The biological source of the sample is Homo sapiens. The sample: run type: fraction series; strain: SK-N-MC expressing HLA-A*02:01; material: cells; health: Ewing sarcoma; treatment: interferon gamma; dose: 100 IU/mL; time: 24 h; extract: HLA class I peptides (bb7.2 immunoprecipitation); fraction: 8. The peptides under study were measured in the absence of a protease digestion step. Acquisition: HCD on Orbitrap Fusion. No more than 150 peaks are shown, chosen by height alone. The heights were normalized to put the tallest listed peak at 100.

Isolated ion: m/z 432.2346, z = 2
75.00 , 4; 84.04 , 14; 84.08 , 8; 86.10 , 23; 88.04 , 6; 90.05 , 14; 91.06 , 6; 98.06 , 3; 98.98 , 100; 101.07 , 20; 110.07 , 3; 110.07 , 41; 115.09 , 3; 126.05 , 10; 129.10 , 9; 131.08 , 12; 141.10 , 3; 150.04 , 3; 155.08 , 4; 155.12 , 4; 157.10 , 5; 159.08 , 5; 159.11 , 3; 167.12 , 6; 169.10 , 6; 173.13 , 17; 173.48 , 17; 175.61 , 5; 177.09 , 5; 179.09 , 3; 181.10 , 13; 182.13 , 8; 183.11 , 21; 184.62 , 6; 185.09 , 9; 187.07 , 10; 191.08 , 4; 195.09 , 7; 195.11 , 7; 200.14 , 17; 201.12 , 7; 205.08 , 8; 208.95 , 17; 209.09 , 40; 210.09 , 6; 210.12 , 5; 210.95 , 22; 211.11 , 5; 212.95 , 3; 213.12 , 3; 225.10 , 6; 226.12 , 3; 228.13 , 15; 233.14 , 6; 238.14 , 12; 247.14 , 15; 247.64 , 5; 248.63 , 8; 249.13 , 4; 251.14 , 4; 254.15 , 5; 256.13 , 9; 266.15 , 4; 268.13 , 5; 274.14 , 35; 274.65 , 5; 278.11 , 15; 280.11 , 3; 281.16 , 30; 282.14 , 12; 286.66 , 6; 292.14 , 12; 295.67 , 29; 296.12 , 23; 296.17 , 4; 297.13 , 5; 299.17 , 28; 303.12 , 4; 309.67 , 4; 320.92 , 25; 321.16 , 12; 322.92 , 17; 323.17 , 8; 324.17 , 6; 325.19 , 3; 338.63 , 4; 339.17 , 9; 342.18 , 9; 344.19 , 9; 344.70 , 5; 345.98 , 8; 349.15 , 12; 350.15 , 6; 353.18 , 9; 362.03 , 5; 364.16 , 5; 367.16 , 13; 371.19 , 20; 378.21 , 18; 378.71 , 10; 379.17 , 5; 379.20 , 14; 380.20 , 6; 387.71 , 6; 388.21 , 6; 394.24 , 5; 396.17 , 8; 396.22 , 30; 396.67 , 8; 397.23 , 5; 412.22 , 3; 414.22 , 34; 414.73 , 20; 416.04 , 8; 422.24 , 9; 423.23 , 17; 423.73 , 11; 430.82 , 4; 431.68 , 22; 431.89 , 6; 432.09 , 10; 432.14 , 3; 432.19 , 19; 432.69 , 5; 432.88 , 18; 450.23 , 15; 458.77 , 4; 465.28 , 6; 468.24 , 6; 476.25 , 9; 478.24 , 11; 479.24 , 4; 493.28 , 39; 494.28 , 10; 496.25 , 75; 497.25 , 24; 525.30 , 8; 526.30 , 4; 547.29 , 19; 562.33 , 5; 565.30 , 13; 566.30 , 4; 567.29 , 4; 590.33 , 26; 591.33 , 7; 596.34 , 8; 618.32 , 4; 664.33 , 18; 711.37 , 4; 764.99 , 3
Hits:
  QVAPPPPSA | firm, 99%
PTMs: none
Formula: C39H62N10O12
Calculated mass: 862.4549 Da
Error: -0.3 ppm
Intensity explained: 30%
Bonds covered: 7 of 8
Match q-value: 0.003
Source protein: Probable E3 ubiquitin-protein ligase IRF2BPL (IRF2BPL, Q9H1B7)
Location: 682-690
Species: Homo sapiens
Observed mass: 862.455 Da
Stretches of unproven order: Q1-V2
Explained peaks: 493.28 -> b5+ | 274.14 -> y3+ | 396.22 -> b4+ | 281.16 -> b3-H2O+ | 299.17 -> b3+ | 590.33 -> b6+ | 101.07 -> a1+ | 371.19 -> y4+ | 547.29 -> y6-H2O+ | 378.21 -> b4-H2O+ | 200.14 -> a2+ | 423.23 -> precursor-H2O++ | 450.23 -> y5-H2O+ | 228.13 -> b2+ | 90.05 -> y1+ | 379.20 -> b4-NH3+ | 84.04 -> immonium Q-NH3 | 565.30 -> y6+ | 282.14 -> b3-NH3+ | 423.73 -> precursor-H2O++ M+1 | 494.28 -> b5+ M+1 | 256.13 -> y3-H2O+ | 476.25 -> b5-NH3+ | 353.18 -> y4-H2O+ | 591.33 -> b6+ M+1 | 468.24 -> y5+ | 465.28 -> a5+ | 380.20 -> b4-NH3+ M+1 | 177.09 -> y2+ | 159.08 -> y2-H2O+ | 211.11 -> b2-NH3+ | 210.12 -> b2-H2O+ | 397.23 -> b4+ M+1 | 562.33 -> a6+ | 566.30 -> y6+ M+1 | 618.32 -> y7-H2O+ | 266.15 -> int APP